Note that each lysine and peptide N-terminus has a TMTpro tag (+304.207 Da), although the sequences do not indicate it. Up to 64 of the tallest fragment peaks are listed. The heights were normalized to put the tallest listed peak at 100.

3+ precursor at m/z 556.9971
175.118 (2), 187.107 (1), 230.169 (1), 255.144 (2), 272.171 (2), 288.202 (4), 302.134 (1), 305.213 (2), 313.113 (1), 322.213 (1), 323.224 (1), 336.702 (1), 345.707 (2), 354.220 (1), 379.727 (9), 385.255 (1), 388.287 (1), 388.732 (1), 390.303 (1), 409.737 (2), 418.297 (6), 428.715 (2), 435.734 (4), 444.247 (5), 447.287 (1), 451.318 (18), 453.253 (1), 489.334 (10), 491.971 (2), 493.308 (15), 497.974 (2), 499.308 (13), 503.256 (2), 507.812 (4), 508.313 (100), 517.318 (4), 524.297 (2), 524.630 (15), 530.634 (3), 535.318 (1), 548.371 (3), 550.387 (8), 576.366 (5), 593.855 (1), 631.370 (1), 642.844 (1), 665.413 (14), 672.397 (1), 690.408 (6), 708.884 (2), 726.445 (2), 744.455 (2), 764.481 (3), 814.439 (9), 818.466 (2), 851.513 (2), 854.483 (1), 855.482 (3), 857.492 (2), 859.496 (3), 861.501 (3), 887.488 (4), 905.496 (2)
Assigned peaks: 302.13 int. SVD, 305.21 tag ion, 390.30 a1, 418.30 b1, 451.32 y1, 489.33 b2, 548.37 a3, 550.39 y2, 576.37 b3, 665.41 y3, 672.40 b4-H2O, 690.41 b4, 764.48 y4, 818.47 b5, 851.51 y5, 887.49 b6-H2O, 905.50 b6
Call: IASNQSVDVK
Chance of being right: 99%
Formula: C60[13C]14H127N15[15N]4O23
Theoretical neutral mass: 1667.9703 Da
Intensity explained: 27%
Backbone bonds with an ion: 9 of 9
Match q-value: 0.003
Observed mass: 1667.969 Da
Order taken from the database: none

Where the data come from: Phosphoproteomics runs (pSer/pThr/pTyr) of TMT-labelled multiplexed samples, acquired in several TMT batches, each fractionated before LC-MS. Experimental condition: fraction: 1. The protease used was trypsin. How were the ions fragmented? By HCD.